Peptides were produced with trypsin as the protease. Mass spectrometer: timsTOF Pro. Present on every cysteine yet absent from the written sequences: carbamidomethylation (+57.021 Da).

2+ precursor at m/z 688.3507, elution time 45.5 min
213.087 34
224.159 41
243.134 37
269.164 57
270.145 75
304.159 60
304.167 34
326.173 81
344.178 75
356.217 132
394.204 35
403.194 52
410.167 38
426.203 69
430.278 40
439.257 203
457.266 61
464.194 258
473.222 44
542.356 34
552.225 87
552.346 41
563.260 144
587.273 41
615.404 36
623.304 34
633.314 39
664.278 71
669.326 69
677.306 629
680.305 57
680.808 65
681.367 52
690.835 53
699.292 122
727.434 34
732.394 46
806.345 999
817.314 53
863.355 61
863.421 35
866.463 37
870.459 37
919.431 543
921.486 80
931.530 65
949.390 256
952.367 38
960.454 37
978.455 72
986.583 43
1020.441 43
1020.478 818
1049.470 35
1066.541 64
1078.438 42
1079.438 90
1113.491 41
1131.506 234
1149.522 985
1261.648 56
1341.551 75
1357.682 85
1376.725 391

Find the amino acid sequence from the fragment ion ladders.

With m/z 688.3507 and charge 2+, the precursor has a neutral mass of 1374.687 Da.

y ions, from the C-terminus, starting at water plus a proton (19.018):
y2 304.159: +285.141 = perhaps E + R, or V + W (order unknown)
y3 464.194: +160.035 = C(+57.02)
y4 563.260: +99.066 = V
y5 677.306: +114.046 = N
y6 806.345: +129.039 = E
y7 919.431: +113.086 = L/I
y8 1020.478: +101.047 = T
y9 1149.522: +129.044 = E
Intact peptide (MH+) less the final y ion: 226.17 = perhaps L/I + L/I

b ions: N-terminus first, starting mass one proton (1.007):
b ion 356.217: +355.210 = a gap, not read here
b ion 457.266: +101.049 = T

Reading, N- to C-terminus: <226.17>ETLENVC<285.141> (unresolved stretches are given as masses). Any L could be I.

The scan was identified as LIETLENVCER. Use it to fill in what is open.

LI weighs 226.168, for the gap of 226.17.
ER weighs 285.144, for the gap of 285.141.
Its calculated mass is 1374.681 Da, and the precursor gives 1374.687.

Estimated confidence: 0.99
Peak assignments: 243.134 [internal IE], 304.159 [y2], 356.217 [b3], 439.257 [b4-18], 457.266 [b4], 464.194 [y3], 473.222 [internal ETLE], 563.260 [y4], 677.306 [y5], 806.345 [y6], 919.431 [y7], 1020.478 [y8], 1131.506 [y9-18], 1149.522 [y9]